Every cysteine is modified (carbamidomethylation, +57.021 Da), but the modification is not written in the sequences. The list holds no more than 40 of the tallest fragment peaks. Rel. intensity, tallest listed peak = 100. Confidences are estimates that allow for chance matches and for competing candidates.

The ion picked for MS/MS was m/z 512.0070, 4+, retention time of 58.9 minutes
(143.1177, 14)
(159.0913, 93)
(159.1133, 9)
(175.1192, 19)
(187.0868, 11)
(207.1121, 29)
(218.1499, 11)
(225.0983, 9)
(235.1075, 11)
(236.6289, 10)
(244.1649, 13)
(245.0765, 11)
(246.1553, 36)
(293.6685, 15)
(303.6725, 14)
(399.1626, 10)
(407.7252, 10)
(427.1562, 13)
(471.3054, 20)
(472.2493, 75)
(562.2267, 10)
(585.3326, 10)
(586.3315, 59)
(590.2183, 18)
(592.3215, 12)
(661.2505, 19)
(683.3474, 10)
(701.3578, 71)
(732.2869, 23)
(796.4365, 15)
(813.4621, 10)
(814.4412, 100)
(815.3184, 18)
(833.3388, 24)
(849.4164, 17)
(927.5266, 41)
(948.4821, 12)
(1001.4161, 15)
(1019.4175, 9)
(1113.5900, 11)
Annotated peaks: 159.0913: Imm-W, 159.1133: a(2), 207.1121: internal YA-CO, 225.0983: internal SH, 235.1075: internal YA, 244.1649: y(2), 293.6685: y(5)++, 407.7252: y(7)++, 427.1562: internal SDSH, 471.3054: y(4), 586.3315: y(5), 683.3474: y(6)-H2O, 701.3578: y(6), 796.4365: y(7)-H2O, 814.4412: y(7), 927.5266: y(8)
Likeliest peptide: VSDSHYAATWLLDDRAPK
Confidence: 0.90
Modifications: none | Molecular formula: C91H137N25O29 | Error: -1.2 ppm | Matched intensity: 55% | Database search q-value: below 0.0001 | From protein: ABC transporter ATP-binding protein (IGS65_006535, A0AAX1K1R1) | Taxon: Streptococcus mutans | Measured neutral mass: 2043.999 Da

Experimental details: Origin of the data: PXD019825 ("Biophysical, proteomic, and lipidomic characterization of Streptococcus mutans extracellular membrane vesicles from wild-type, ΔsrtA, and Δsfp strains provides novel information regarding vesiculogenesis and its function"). Origin (species): Streptococcus mutans serotype C. The sample: material: cytoplasmic membrane; medium: Terleckyj defined medium; genotype: wild type. Peptides were produced with trypsin as the protease. Recorded on Q Exactive HF.